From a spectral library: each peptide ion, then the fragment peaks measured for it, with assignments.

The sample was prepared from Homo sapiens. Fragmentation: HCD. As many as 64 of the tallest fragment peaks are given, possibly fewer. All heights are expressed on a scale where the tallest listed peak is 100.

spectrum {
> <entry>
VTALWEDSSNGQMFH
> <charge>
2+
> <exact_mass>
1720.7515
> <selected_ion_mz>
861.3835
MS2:
254.150, 100 [b_3-H2O]
1337.519, 55 [y_11]
1151.442, 50 [y_10]
1022.395, 41 [y_9]
183.113, 40 [b_2-H2O]
272.158, 31 [b_3]
907.373, 30 [y_8]
385.243, 23 [b_4]
357.249, 21 [a_4]
156.077, 20 [y_1]
159.092, 20 [imm(W)]
1186.542, 19
173.128, 19 [a_2]
201.123, 19 [b_2]
434.185, 16 [y_3]
619.263, 15 [y_5]
1047.480, 14
733.307, 14 [y_6]
820.337, 14 [y_7]
303.145, 14 [y_2]
1133.434, 13 [y_10-H2O]
286.177, 13 [internal-TAL]
300.170, 11 [internal-LW]
571.317, 10 [b_5]
401.131, 6
157.134, 6
1451.627, 6
1450.594, 6 [y_12]
316.129, 5 [internal-WE]
1521.632, 5 [y_13]
173.092, 5 [internal-TA]
472.254, 4 [internal-TALW]
1320.505, 4
1044.571, 4
702.252, 4
120.081, 4 [imm(F)]
1026.467, 4
1135.411, 4
543.320, 4
1005.379, 4 [y_9-NH3]
431.160, 4
175.119, 4
651.745, 4
129.103, 3
338.146, 3
209.104, 3
414.219, 3
136.076, 3
185.110, 3
661.253, 3
700.363, 3 [b_6]
669.271, 3
543.196, 3
373.131, 3
317.219, 3
285.134, 3 [y_2-H2O]
324.519, 2
128.108, 2
141.102, 2
155.620, 2
131.620, 2
}
Probability correct: 99%

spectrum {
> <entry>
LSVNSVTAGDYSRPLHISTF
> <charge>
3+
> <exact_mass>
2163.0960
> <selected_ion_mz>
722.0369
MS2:
201.122, 100 [b_2]
782.888, 83 [y_14^2+]
173.128, 81 [a_2]
841.468, 61
282.180, 55 [b_3-H2O]
875.939, 54 [y_16^2+]
932.961, 50 [y_17^2+]
301.150, 45 [internal-SVN]
110.071, 44 [imm(H)]
159.112, 41 [internal-SV-CO]
261.089, 41
832.921, 41 [y_15^2+ isotope]
940.536, 40
924.447, 40 [y_17-NH3^2+]
185.164, 39
187.107, 38 [internal-SV]
717.850, 37
120.080, 36 [imm(F)]
283.139, 35 [internal-SVN-H2O]
1026.501, 34 [y_19^2+ isotope]
832.426, 34 [y_15^2+]
723.906, 31
214.117, 30 [internal-VN]
1564.757, 30 [y_14]
1392.689, 30 [y_12]
374.119, 30
136.075, 29 [imm(Y)]
202.081, 28 [internal-NS]
392.130, 25
700.339, 25
233.094, 24
183.112, 24 [b_2-H2O]
189.086, 23 [internal-ST]
213.158, 23
935.504, 22
549.769, 21
767.382, 21
814.429, 21 [y_7]
606.308, 21
732.363, 21 [y_13^2+]
982.482, 21 [y_18^2+]
699.851, 21
604.306, 20 [y_5]
740.417, 20
785.897, 20
941.528, 20
137.116, 20
104.053, 19
267.132, 19 [y_2]
935.966, 18
837.430, 18
1026.003, 17 [y_19^2+]
133.127, 17
936.495, 17
249.122, 16 [y_2-H2O]
469.239, 16
775.388, 16
696.843, 16 [y_12^2+]
849.920, 15
1464.707, 15 [y_13 isotope]
907.446, 15
364.117, 15
1098.516, 15
1463.712, 15 [y_13]
}
Probability correct: 99%

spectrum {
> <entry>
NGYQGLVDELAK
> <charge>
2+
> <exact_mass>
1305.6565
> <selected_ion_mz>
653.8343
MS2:
136.076, 100 [imm(Y)]
844.479, 50 [y_8]
335.135, 40 [b_3]
172.072, 33 [b_2]
955.512, 24 [y_9-NH3]
674.371, 19 [y_6]
147.113, 19 [y_1]
575.304, 19 [y_5]
972.536, 18 [y_9]
120.081, 14
244.166, 12
290.113, 12
218.151, 11 [y_2]
101.072, 11 [imm(Q)]
157.134, 11 [internal-LA-CO]
460.277, 10 [y_4]
144.077, 10 [a_2]
130.087, 9 [y_1-NH3]
143.118, 9 [internal-GL-CO]
129.102, 9 [y_1-H2O]
331.234, 9 [y_3]
318.110, 8 [b_3-NH3]
477.766, 8 [y_9-H2O^2+]
201.123, 8 [y_2-NH3]
185.129, 8 [internal-LA]
787.456, 7 [y_7]
193.097, 7 [internal-GY-CO]
899.448, 7
292.128, 7 [internal-YQ]
102.056, 6 [imm(E)]
127.051, 4
317.125, 4 [b_3-H2O]
215.140, 4 [internal-EL-CO]
514.249, 3
349.151, 3 [internal-GYQ]
493.205, 3
119.049, 3
353.217, 3
221.093, 3 [internal-GY]
358.161, 3 [internal-DEL]
298.215, 3
243.133, 3 [internal-EL]
307.141, 3 [a_3]
326.171, 3
276.098, 3
331.172, 3
429.201, 3 [internal-DELA]
601.808, 3
242.152, 3
181.098, 3
260.198, 3
609.333, 2
1202.614, 2
331.669, 2
746.857, 2
171.113, 2 [internal-GL]
665.387, 2
1135.597, 2 [y_10]
244.093, 2
804.413, 2
200.139, 2 [y_2-H2O]
110.072, 2
344.144, 2 [internal-VDE]
413.279, 2
}
Probability correct: 99%